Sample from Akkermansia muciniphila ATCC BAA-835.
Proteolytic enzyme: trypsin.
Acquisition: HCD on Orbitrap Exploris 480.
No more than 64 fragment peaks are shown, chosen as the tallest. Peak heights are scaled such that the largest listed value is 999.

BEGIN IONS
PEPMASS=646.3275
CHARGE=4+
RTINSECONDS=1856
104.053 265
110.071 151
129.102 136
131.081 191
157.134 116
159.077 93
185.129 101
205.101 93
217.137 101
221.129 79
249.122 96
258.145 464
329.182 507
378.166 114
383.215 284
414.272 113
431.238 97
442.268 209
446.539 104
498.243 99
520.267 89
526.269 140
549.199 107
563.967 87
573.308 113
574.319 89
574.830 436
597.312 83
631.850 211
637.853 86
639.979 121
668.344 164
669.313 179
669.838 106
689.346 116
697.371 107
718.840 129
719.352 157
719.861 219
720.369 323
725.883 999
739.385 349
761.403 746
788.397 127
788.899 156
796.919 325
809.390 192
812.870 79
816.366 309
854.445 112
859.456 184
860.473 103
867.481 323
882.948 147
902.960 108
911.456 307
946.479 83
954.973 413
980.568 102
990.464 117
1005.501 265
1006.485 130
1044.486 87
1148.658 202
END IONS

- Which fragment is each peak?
  383.215,y(3) +HAR
498.243,y(4) +D
597.312,y(5) +V
668.344,y(6) +A
739.385,y(7) +A
867.481,y(8) +K
980.568,y(9) +I
1148.658,y(11) +PA
574.830,y(11)^2
631.850,y(12)^2 +N
697.371,y(13)^2 +M
725.883,y(14)^2 +G
761.403,y(15)^2 +A
796.919,y(16)^2 +A
882.948,y(18)^2 +GD
911.456,y(19)^2 +G
954.973,y(20)^2 +S
1005.501,y(21)^2 +T
258.145,b(3) +SGI
329.182,b(4) +A
442.268,b(5) +I
573.308,b(6) +M
990.464,b(11)
414.272,a(5)
157.134,internal-IA-CO
185.129,internal-IA
104.053,M immonium
110.071,H immonium

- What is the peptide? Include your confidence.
  - SGIAIMTSGGDAAGMNPAIKAAVDHAR (0.99)

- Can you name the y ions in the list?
  y3, y4, y5, y6, y7, y8, y9, y11, y12, y13, y14, y15, y16, y18, y19, y20 and y21.

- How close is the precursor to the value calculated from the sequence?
  With a calculated m/z of 646.3258, the error comes to +2.6 ppm.

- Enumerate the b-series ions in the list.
  b3, b4, b5, b6 and b11.

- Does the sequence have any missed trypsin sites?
  Missed cleavage count: 1; located after K20.